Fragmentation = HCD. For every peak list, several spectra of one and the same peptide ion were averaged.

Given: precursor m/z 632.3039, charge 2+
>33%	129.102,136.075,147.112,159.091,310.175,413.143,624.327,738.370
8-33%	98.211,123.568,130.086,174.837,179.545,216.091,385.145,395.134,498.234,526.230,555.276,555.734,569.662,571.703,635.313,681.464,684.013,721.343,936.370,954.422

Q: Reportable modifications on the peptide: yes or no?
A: Affirmative: cyclisation to pyroglutamate on Q1.

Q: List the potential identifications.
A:
* Q(pyro)DWLNGKEYK	near certain, 99%

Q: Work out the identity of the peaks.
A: [(159.09, "imm. W"), (136.08, "imm. Y"), (413.14, "b3"), (310.18, "y2"), (129.10, "y1-18"), (738.37, "y6"), (147.11, "y1"), (624.33, "y5"), (385.15, "a3"), (395.13, "b3-18"), (954.42, "b8"), (721.34, "y6-17"), (526.23, "b4"), (498.23, "a4"), (130.09, "y1-17")]